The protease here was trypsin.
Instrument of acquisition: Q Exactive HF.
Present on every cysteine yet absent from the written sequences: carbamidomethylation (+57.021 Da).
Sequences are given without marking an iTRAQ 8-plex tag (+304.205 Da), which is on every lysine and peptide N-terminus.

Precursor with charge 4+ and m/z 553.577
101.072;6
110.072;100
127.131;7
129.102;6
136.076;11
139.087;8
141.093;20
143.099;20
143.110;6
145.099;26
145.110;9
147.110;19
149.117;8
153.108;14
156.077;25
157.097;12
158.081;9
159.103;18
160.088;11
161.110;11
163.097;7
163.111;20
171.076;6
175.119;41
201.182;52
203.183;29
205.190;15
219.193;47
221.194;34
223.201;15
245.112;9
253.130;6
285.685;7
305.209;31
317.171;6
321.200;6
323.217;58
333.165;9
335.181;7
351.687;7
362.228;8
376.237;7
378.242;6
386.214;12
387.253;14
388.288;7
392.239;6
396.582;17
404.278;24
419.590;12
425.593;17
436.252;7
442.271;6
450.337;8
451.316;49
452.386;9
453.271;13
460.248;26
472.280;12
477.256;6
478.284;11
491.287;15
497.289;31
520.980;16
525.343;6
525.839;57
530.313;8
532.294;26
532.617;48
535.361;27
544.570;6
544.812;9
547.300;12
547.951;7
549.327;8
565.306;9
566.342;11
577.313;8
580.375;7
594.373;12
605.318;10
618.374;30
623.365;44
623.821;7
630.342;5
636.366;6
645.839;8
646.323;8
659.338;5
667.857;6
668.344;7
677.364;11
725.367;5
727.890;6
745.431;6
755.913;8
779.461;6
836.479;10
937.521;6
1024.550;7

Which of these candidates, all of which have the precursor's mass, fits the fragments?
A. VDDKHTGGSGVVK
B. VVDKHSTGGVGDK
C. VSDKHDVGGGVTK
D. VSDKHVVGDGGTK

(B)
How many b and y ions match? 2 for A, 18 for B, 2 for C and 4 for D.

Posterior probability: 99%
Annotation:
110.072,immonium H
305.209,whole tag
396.582,b5^3+
404.278,b1
425.593,b6^3+
451.316,y1
478.284,b8^3+
497.289,b9^3+
525.839,b4^2+
530.313,b10^3+
549.327,b11^3+
566.342,y2
594.373,b5^2+
618.374,b3
623.365,y3
745.431,b9^2+
779.461,y5
836.479,y6
937.521,y7
1024.550,y8